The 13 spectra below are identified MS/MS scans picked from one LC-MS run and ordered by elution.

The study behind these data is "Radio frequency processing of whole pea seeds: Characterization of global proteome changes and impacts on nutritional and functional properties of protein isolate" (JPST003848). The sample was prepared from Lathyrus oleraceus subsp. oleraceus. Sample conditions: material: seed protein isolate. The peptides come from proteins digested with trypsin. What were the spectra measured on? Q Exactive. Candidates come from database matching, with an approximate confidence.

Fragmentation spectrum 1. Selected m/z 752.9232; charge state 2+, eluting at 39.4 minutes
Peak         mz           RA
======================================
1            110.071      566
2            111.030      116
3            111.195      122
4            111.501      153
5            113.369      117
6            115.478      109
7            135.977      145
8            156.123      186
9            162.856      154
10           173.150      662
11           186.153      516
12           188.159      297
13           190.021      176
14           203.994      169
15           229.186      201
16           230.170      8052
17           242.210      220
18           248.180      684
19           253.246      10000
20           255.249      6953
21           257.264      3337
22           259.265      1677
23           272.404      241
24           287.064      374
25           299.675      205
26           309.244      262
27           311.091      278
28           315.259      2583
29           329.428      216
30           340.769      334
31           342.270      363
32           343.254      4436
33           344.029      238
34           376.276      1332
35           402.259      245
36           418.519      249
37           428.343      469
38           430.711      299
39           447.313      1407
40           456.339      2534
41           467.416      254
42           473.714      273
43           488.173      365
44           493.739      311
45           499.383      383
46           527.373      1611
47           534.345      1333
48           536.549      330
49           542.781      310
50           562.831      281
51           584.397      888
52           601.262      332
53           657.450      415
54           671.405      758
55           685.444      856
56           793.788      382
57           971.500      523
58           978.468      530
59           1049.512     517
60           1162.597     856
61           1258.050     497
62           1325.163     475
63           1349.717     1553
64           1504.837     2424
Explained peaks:
376.276	y1+ +K[+229.1629]
447.313	y2+ +A
534.345	y3+ +S
671.405	y4+ +H
978.468	y7+ +GTC[+45.9877]
1049.512	y8+ +A
1162.597	y9+ +I
343.254	b1+ +[+229.1629]-I
456.339	b2+ +I
527.373	b3+ +A
584.397	b4+ +G
685.444	b5+ +T
971.500	b7+ +C[+45.9877]H
315.259	a1+
428.343	a2+
499.383	a3+
657.450	a5+
1504.837	p+
110.071	imm H
230.170	cleaved tag
ID: [+229.1629]-IIAGTC[+45.9877]HSAK[+229.1629], probability 0.90

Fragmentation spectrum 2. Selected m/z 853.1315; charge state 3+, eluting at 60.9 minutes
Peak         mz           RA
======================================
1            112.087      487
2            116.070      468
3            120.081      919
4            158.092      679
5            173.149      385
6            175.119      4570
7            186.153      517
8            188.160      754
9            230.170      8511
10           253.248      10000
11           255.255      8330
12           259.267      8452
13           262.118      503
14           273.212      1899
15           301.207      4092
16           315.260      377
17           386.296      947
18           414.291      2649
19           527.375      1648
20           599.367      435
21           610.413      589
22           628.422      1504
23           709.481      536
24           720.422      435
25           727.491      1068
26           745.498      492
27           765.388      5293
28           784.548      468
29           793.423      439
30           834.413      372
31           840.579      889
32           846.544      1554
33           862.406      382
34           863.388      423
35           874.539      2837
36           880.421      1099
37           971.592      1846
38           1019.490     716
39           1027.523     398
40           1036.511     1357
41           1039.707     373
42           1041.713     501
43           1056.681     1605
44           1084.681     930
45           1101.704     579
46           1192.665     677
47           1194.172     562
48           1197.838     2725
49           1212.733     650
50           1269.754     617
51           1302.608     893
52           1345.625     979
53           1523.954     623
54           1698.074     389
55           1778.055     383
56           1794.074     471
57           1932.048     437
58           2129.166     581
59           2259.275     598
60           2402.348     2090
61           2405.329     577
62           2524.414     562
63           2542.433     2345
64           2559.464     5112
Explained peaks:
175.119	y1+ +R
793.423	y7+
1027.523	y9+ +FS
745.498	b3+ +[+229.1629]-TK[+229.1629]G
874.539	b4+ +E
971.592	b5+ +P
1084.681	b6+ +I
1212.733	b7+ +Q
1269.754	b8+ +G
158.092	y1-NH3+
727.491	b3-H2O+
846.544	a4+
1056.681	a6+
112.087	imm R-NH3
120.081	imm F
230.170	cleaved tag
ID: [+229.1629]-TK[+229.1629]GEPIQGFNFSTTAMITR, probability 0.90
PTMs: a TMT 6/10/11-plex tag on the N-terminus and a TMT 6/10/11-plex tag on K2; Elemental formula: C108[13C]8H187N27[15N]2O33S; Mass error: -1.9 ppm; Taxon: Pisum sativum

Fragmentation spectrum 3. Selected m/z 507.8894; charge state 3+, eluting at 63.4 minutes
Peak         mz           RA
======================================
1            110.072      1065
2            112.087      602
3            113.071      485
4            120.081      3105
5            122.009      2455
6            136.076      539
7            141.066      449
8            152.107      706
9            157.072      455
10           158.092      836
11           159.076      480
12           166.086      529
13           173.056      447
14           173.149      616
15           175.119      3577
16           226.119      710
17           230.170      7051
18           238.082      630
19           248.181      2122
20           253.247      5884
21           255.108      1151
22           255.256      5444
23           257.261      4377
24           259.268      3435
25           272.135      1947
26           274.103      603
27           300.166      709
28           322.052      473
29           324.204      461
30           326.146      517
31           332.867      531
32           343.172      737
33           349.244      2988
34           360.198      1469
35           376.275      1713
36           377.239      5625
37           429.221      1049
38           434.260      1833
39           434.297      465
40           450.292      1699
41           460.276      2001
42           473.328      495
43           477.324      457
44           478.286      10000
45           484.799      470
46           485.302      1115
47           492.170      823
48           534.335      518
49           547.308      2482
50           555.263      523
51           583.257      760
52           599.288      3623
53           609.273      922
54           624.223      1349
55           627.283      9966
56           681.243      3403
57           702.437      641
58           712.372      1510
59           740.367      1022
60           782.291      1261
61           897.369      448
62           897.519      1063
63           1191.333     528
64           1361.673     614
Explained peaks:
175.119	y1+ +R
360.198	y3+ +AN
624.223	y5+ +DC[+45.9877]
681.243	y6+ +G
782.291	y7+ +T
377.239	b1+ +[+229.1629]-F
478.286	b2+ +T
627.283	b3+ +C[+45.9877]
740.367	b4+ +L
158.092	y1-NH3+
272.135	y2-NH3+
343.172	y3-NH3+
492.170	y4-NH3+
460.276	b2-H2O+
609.273	b3-H2O+
349.244	a1+
450.292	a2+
599.288	a3+
712.372	a4+
141.066	internal-TG-H2O
159.076	internal-TG
173.056	internal-GD
274.103	internal-TGD
322.052	internal-GDC[+45.9877]
112.087	imm R-NH3
120.081	imm F
230.170	cleaved tag
ID: [+229.1629]-FTC[+45.9877]LTGDC[+45.9877]ANR, probability 0.90
Taxon: Pisum sativum

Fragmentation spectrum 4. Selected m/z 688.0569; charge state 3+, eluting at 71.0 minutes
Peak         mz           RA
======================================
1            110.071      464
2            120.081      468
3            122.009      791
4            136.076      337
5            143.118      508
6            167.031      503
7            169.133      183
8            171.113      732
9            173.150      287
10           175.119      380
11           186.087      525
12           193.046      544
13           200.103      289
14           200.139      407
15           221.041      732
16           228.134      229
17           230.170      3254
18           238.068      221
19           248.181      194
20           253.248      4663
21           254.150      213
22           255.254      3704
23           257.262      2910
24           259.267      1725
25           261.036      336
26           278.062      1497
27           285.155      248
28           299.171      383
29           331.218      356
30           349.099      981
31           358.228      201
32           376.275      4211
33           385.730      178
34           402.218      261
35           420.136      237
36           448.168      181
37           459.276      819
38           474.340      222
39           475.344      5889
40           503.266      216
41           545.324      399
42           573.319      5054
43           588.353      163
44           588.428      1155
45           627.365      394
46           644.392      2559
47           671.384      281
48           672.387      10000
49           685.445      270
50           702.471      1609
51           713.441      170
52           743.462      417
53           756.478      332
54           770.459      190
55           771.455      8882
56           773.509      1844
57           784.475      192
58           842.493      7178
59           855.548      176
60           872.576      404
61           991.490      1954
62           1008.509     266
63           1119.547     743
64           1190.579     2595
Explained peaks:
376.275	y1+ +K[+229.1629]
475.344	y2+ +V
588.428	y3+ +I
702.471	y4+ +N
773.509	y5+ +A
872.576	y6+ +V
331.218	b1+ +[+229.1629]-T
459.276	b2+ +Q
573.319	b3+ +N
672.387	b4+ +V
771.455	b5+ +V
842.493	b6+ +A
991.490	b7+ +C[+45.9877]
1119.547	b8+ +Q
1190.579	b9+ +A
685.445	y4-NH3+
756.478	y5-NH3+
855.548	y6-NH3+
545.324	a3+
644.392	a4+
743.462	a5+
143.118	internal-VA-CO
171.113	internal-VA
186.087	internal-AN
193.046	internal-AC[+45.9877]-CO
200.103	internal-QA
200.139	internal-NI-CO
221.041	internal-AC[+45.9877]
228.134	internal-NI
278.062	internal-C[+45.9877]Q
285.155	internal-VAN
299.171	internal-QAV
349.099	internal-AC[+45.9877]Q
420.136	internal-AC[+45.9877]QA
448.168	internal-VAC[+45.9877]Q
230.170	cleaved tag
ID: [+229.1629]-TQNVVAC[+45.9877]QAVANIVK[+229.1629], probability 0.90
Taxon: Pisum sativum

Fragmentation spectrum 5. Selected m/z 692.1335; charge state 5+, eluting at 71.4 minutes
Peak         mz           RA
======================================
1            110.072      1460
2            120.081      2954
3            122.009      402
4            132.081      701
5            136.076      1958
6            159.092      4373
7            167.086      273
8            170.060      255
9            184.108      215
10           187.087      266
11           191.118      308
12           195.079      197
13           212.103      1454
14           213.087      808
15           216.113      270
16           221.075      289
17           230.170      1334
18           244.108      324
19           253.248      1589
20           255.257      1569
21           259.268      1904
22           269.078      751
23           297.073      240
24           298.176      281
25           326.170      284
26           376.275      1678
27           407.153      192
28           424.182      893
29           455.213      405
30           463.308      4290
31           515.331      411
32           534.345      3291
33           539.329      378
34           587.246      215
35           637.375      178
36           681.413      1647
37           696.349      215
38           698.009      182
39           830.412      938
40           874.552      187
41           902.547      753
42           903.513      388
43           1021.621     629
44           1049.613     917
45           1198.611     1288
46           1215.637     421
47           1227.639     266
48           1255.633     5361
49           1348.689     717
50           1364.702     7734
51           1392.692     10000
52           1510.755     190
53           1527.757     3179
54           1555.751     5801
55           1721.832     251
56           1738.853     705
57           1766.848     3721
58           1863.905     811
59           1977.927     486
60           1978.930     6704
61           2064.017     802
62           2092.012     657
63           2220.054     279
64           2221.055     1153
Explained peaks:
376.275	y1+ +K[+229.1629]
463.308	y2+ +S
534.345	y3+ +A
681.413	y4+ +F
830.412	y5+ +C[+45.9877]
902.547	b5+
1049.613	b6+ +F
1198.611	b7+ +C[+45.9877]
1255.633	b8+ +G
1392.692	b9+ +H
1555.751	b10+ +Y
1766.848	b12+ +PN
1863.905	b13+ +P
1978.930	b14+ +D
2092.012	b15+ +I
698.009	b15+++
2221.055	b16+ +E
874.552	a5+
1021.621	a6+
1227.639	a8+
1364.702	a9+
1527.757	a10+
1738.853	a12+
2064.017	a15+
184.108	internal-PN-CO
212.103	internal-PN
213.087	internal-PD
216.113	internal-GW-CO
244.108	internal-GW
269.078	internal-FC[+45.9877]-CO
297.073	internal-FC[+45.9877]
326.170	internal-PDI
424.182	internal-PNPD
455.213	internal-PDIE
110.072	imm H
120.081	imm F
136.076	imm Y
159.092	imm W
230.170	cleaved tag
ID: [+229.1629]-K[+229.1629]GSGNFC[+45.9877]GHYPNPDIEYGWC[+45.9877]FASK[+229.1629], probability 0.90

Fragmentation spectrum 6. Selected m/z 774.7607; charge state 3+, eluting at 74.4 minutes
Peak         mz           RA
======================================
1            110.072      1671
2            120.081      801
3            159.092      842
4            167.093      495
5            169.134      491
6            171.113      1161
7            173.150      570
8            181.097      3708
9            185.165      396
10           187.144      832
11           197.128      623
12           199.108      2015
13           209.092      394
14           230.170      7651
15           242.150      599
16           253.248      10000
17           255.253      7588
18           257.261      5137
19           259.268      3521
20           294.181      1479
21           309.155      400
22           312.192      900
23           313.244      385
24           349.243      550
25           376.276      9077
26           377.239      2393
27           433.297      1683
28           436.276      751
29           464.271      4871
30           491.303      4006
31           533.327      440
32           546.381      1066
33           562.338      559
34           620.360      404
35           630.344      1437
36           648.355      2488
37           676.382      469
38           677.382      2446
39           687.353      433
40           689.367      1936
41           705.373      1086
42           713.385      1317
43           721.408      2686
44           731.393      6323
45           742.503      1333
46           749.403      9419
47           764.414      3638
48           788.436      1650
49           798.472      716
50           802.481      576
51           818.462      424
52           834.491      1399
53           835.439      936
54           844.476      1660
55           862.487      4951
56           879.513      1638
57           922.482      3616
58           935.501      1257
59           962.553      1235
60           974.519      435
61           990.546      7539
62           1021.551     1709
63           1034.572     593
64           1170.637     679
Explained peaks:
376.276	y1+ +K[+229.1629]
491.303	y2+ +D
677.382	y3+ +W
764.414	y4+ +S
922.482	y6+ +SA
1021.551	y7+ +V
377.239	b1+ +[+229.1629]-F
464.271	b2+ +S
648.355	b4+ +PS
749.403	b5+ +T
862.487	b6+ +L
990.546	b7+ +Q
630.344	b4-H2O+
731.393	b5-H2O+
844.476	b6-H2O+
1170.637	b9-H2O+
349.243	a1+
436.276	a2+
533.327	a3+
620.360	a4+
721.408	a5+
834.491	a6+
962.553	a7+
171.113	internal-PT-CO
181.097	internal-PT-H2O
199.108	internal-PT
242.150	internal-LQ
294.181	internal-PTI-H2O
312.192	internal-PTI
120.081	imm F
159.092	imm W
230.170	cleaved tag
ID: [+229.1629]-FSPSTLQPTIVSASWDK[+229.1629], probability 0.99
PTMs: a TMT 6/10/11-plex tag on the N-terminus and a TMT 6/10/11-plex tag on K17; Elemental formula: C101[13C]8H170N22[15N]2O31; Mass error: -3.0 ppm; Taxon: Pisum sativum

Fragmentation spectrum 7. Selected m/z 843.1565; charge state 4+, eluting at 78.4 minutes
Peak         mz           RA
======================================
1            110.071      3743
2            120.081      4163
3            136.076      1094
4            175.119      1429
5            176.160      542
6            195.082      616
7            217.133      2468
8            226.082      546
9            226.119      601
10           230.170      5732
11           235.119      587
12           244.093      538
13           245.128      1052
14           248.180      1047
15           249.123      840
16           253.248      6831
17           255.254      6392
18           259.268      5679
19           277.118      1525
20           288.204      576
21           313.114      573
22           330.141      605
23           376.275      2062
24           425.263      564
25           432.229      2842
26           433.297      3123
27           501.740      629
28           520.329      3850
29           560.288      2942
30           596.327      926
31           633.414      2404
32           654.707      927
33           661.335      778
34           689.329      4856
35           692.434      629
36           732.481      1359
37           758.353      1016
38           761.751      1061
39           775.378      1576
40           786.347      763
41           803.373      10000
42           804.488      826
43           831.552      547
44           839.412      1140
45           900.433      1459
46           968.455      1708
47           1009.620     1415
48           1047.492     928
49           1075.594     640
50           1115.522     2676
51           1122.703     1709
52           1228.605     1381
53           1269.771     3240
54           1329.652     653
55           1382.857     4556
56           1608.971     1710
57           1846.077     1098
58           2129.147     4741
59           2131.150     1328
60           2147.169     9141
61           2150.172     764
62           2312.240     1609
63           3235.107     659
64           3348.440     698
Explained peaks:
175.119	y1+ +R
288.204	y2+ +I
425.263	y3+ +H
596.327	y5+ +NG
839.412	y7+ +NE
968.455	y8+ +E
1115.522	y9+ +F
1228.605	y10+ +L
1329.652	y11+ +T
432.229	b2+ +[+229.1629]-SD
560.288	b3+ +Q
689.329	b4+ +E
803.373	b5+ +N
900.433	b6+ +P
1047.492	b7+ +F
786.347	b5-NH3+
661.335	a4+
775.378	a5+
330.141	internal-SNQ
110.071	imm H
120.081	imm F
230.170	cleaved tag
ID: [+229.1629]-SDQENPFIFESNQFQTLFENENGHIR, probability 0.99
PTMs: a TMT 6/10/11-plex tag on the N-terminus; Elemental formula: C146[13C]4H218N39[15N]O49; Mass error: +2.0 ppm; Taxon: Pisum sativum
Another precursor seems to contribute: [+229.1629]-SK[+229.1629]PHTIFLPQHTDADYILVVLSGK[+229.1629] (4+), giving y1+ 376.275, y2+ 433.297, y3+ 520.329, y4+ 633.414, y5+ 732.481, y6+ 831.552, b5+ 1009.620, b6+ 1122.703, b7+ 1269.771, b8+ 1382.857, b12+ 1846.077, b15+ 2147.169

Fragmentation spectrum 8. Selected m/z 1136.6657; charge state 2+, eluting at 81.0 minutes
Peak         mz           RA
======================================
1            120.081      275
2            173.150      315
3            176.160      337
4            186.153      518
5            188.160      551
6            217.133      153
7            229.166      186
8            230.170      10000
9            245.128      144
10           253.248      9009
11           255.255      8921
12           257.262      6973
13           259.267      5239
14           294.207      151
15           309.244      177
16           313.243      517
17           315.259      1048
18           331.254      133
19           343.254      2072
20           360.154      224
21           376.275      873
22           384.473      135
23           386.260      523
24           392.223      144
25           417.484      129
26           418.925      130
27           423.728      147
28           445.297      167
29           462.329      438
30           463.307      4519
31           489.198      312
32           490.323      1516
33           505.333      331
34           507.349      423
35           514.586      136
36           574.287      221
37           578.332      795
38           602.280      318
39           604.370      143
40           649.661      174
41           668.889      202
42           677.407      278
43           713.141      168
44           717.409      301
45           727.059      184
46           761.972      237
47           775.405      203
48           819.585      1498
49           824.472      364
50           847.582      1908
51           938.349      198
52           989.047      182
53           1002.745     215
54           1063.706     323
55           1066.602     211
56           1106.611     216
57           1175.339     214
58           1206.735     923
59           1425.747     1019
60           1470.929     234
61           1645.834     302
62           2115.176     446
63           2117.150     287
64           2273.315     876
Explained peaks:
376.275	y1+ +K[+229.1629]
463.307	y2+ +S
578.332	y3+ +D
677.407	y4+ +V
824.472	y5+ +F
1066.602	y7+ +EL
1425.747	y10+ +PFD
343.254	b1+ +[+229.1629]-L
490.323	b2+ +F
847.582	b3+ +K[+229.1629]
1206.735	b6+ +PFD
445.297	y2-H2O+
315.259	a1+
462.329	a2+
819.585	a3+
360.154	internal-PFD
489.198	internal-PFDE
602.280	internal-PFDEL
717.409	internal-K[+229.1629]PFD
120.081	imm F
230.170	cleaved tag
ID: [+229.1629]-LFK[+229.1629]PFDELFVDSK[+229.1629], probability 0.99
PTMs: a TMT 6/10/11-plex tag on the N-terminus, a TMT 6/10/11-plex tag on K3 and a TMT 6/10/11-plex tag on K13; Elemental formula: C101[13C]12H173N18[15N]3O27; Mass error: +2.0 ppm

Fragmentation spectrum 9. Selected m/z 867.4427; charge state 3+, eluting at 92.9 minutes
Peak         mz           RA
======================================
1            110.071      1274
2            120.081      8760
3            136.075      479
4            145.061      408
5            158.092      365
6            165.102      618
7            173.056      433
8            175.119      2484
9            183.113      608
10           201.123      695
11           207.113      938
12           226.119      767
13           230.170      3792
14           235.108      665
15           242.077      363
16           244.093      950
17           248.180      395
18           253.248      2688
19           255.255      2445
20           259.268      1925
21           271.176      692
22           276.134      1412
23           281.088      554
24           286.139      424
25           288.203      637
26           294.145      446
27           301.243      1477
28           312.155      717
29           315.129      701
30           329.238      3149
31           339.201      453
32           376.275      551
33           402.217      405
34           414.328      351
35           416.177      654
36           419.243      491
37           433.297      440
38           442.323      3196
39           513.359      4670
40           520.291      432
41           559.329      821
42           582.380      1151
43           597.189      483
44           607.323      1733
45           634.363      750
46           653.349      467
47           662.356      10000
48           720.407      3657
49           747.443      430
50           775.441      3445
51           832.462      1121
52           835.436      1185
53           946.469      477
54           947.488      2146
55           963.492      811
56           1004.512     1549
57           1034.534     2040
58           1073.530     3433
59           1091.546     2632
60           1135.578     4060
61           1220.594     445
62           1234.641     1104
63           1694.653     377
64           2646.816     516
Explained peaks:
175.119	y1+ +R
288.203	y2+ +I
419.243	y3+ +M
520.291	y4+ +T
607.323	y5+ +S
720.407	y6+ +I
835.436	y7+ +D
963.492	y8+ +Q
1034.534	y9+ +A
1135.578	y10+ +T
1234.641	y11+ +V
329.238	b1+ +[+229.1629]-V
442.323	b2+ +I
513.359	b3+ +A
662.356	b4+ +C[+45.9877]
775.441	b5+ +I
832.462	b6+ +G
947.488	b7+ +D
1004.512	b8+ +G
1091.546	b9+ +S
158.092	y1-NH3+
271.176	y2-NH3+
402.217	y3-NH3+
946.469	y8-NH3+
1073.530	b9-H2O+
1220.594	b10-H2O+
301.243	a1+
414.328	a2+
634.363	a4+
747.443	a5+
145.061	internal-GS
173.056	internal-GD
183.113	internal-VT-H2O
201.123	internal-VT
207.113	internal-SF-CO
235.108	internal-SF
244.093	internal-QD
276.134	internal-FQ
286.139	internal-IGD
315.129	internal-AQD
416.177	internal-TAQD
120.081	imm F
230.170	cleaved tag
ID: [+229.1629]-VIAC[+45.9877]IGDGSFQVTAQDISTMIR, probability 0.90

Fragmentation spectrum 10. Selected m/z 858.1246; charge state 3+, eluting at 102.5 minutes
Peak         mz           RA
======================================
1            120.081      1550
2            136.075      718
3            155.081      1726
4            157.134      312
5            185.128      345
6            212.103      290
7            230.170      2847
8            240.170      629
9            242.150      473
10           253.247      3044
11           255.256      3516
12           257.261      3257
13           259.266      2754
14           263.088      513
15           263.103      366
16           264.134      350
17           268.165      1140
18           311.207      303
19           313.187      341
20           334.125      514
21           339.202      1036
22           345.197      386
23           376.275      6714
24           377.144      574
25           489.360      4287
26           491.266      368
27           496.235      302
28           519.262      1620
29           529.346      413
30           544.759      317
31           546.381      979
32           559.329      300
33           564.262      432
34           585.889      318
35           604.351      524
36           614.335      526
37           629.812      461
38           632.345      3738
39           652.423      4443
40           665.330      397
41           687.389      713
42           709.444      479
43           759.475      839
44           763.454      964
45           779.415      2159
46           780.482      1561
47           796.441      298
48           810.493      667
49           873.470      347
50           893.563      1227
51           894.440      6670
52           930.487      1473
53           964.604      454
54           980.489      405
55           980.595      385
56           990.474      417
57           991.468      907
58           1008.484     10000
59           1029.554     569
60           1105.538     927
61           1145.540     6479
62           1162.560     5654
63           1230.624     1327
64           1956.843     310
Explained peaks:
376.275	y1+ +K[+229.1629]
489.360	y2+ +I
652.423	y3+ +Y
780.482	y4+ +Q
893.563	y5+ +L
964.604	y6+ +A
345.197	b1+ +[+229.1629]-D
519.262	b3+ +SS
632.345	b4+ +L
779.415	b5+ +F
894.440	b6+ +D
1008.484	b7+ +N
1105.538	b8+ +P
1162.560	b9+ +G
763.454	y4-NH3+
614.335	b4-H2O+
990.474	b7-H2O+
1145.540	b9-NH3+
491.266	a3+
604.351	a4+
980.489	a7+
155.081	internal-PG
157.134	internal-LA-CO
185.128	internal-LA
212.103	internal-NP
242.150	internal-LQ
263.088	internal-C[+45.9877]L
263.103	internal-FD
268.165	internal-PGL
313.187	internal-ALQ
334.125	internal-LAC[+45.9877]
339.202	internal-PGLA
377.144	internal-FDN
120.081	imm F
136.075	imm Y
230.170	cleaved tag
ID: [+229.1629]-DSSLFDNPGLAC[+45.9877]LALQYIK[+229.1629], probability 0.90
Taxon: Pisum sativum

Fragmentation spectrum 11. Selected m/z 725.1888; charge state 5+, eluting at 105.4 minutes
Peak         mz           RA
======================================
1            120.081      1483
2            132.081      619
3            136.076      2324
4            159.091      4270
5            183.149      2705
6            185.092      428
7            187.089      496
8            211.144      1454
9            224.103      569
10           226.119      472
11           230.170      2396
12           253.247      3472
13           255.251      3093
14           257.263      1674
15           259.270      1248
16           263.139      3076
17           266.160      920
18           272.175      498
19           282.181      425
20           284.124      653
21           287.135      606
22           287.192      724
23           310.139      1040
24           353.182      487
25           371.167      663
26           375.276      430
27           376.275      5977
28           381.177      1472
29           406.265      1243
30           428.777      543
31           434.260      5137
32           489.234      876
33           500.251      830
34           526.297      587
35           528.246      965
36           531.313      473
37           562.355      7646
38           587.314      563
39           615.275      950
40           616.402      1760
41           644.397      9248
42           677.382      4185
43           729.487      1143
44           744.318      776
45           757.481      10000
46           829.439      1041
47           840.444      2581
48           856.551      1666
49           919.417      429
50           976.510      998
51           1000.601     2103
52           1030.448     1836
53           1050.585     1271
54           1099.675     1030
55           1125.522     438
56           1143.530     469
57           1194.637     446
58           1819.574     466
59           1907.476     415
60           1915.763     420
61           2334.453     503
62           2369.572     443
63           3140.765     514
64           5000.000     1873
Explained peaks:
376.275	y1+ +K[+229.1629]
562.355	y2+ +W
677.382	y3+ +D
840.444	y4+ +Y
1050.585	y6+ +PL
1194.637	y8+ +GS
287.192	b1+ +[+229.1629]-G
434.260	b2+ +F
531.313	b3+ +P
644.397	b4+ +L
757.481	b5+ +L
856.551	b6+ +V
1000.601	b8+ +SG
1099.675	b9+ +V
406.265	a2+
616.402	a4+
729.487	a5+
183.149	internal-PL-CO
185.092	internal-SP
211.144	internal-PL
284.124	internal-PDA
287.135	internal-TGQ
310.139	internal-PPD
381.177	internal-PPDA
489.234	internal-PLYD
528.246	internal-PPDAF
615.275	internal-PPDAFS
120.081	imm F
136.076	imm Y
159.091	imm W
230.170	cleaved tag
ID: [+229.1629]-GFPLLVSGVPPDAFSETGQLWGSPLYDWK[+229.1629], probability 0.99
PTMs: a TMT 6/10/11-plex tag on the N-terminus and a TMT 6/10/11-plex tag on K29; Elemental formula: C167[13C]8H255N35[15N]2O46; Mass error: +3.2 ppm; Taxon: Pisum sativum

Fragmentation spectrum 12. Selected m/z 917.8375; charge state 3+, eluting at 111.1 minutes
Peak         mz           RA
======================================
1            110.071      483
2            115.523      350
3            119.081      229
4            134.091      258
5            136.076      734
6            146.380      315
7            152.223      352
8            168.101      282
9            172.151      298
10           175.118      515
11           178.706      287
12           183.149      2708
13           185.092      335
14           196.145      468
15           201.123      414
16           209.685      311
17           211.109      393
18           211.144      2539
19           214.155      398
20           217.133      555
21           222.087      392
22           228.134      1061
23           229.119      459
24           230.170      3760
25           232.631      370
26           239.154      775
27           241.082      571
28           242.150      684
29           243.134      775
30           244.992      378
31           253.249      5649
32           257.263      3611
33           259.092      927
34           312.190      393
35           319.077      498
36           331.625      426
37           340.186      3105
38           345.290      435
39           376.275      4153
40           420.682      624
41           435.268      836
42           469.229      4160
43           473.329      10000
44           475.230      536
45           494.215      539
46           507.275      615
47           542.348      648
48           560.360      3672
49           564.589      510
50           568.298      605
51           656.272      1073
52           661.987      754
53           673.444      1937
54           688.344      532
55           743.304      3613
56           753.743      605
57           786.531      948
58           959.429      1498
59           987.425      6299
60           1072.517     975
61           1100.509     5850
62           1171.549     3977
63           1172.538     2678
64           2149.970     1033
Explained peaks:
376.275	y1+ +K[+229.1629]
473.329	y2+ +P
560.360	y3+ +S
673.444	y4+ +L
786.531	y5+ +I
507.275	b2+ +[+229.1629]-YN
656.272	b3+ +C[+45.9877]
743.304	b4+ +S
987.425	b6+ +PF
1100.509	b7+ +I
1171.549	b8+ +A
542.348	y3-H2O+
959.429	a6+
1072.517	a7+
183.149	internal-PL-CO
185.092	internal-SP
201.123	internal-LS
211.109	internal-EV-H2O
211.144	internal-PL
214.155	internal-QI-CO
228.134	internal-VQ
229.119	internal-EV
241.082	internal-EE-H2O
242.150	internal-QI
243.134	internal-LE
259.092	internal-EE
340.186	internal-PLE
469.229	internal-PLEE
568.298	internal-PLEEV
136.076	imm Y
230.170	cleaved tag
ID: [+229.1629]-YNC[+45.9877]SPFIAPLEEVVQILSPK[+229.1629], probability 0.90
Taxon: Pisum sativum

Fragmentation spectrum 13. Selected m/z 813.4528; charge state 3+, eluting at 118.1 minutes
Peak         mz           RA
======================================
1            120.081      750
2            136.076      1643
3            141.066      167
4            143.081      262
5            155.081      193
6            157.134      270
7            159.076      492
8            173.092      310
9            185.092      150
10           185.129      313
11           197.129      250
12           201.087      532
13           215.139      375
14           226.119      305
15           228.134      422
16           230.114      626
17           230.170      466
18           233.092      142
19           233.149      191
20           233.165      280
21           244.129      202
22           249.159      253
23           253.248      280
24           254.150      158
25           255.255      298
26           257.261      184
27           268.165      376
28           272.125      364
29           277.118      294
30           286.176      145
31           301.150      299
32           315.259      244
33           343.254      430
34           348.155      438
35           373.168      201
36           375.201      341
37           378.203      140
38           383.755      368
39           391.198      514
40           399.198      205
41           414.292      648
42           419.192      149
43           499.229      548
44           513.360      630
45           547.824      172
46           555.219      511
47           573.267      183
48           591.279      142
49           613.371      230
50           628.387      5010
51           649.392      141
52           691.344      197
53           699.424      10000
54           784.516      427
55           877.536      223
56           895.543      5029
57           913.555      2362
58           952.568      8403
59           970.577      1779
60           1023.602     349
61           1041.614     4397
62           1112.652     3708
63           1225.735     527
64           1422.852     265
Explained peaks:
233.149	y2+ +LT
343.254	b1+ +[+229.1629]-I
414.292	b2+ +A
513.360	b3+ +V
628.387	b4+ +D
699.424	b5+ +A
913.555	b7+ +IT
970.577	b8+ +G
1041.614	b9+ +A
1112.652	b10+ +A
1225.735	b11+ +I
215.139	y2-H2O+
378.203	y3-H2O+
895.543	b7-H2O+
952.568	b8-H2O+
1023.602	b9-H2O+
315.259	a1+
141.066	internal-TG-H2O
143.081	internal-AA
155.081	internal-AT-H2O
157.134	internal-AI-CO
159.076	internal-TG
173.092	internal-AT
185.129	internal-AI
201.087	internal-AE
226.119	internal-ATA-H2O
228.134	internal-IN
230.114	internal-TGA
244.129	internal-ATA
268.165	internal-AIT-H2O
272.125	internal-AAE
277.118	internal-EF
286.176	internal-AIT
301.150	internal-TGAA
348.155	internal-AEF
375.201	internal-FIN
391.198	internal-INY
419.192	internal-AAEF
120.081	imm F
136.076	imm Y
230.170	cleaved tag
ID: [+229.1629]-IAVDAITGAAIATAAEFINYLT, probability 0.99
PTMs: a TMT 6/10/11-plex tag on the N-terminus; Elemental formula: C109[13C]4H181N24[15N]O34; Mass error: +2.4 ppm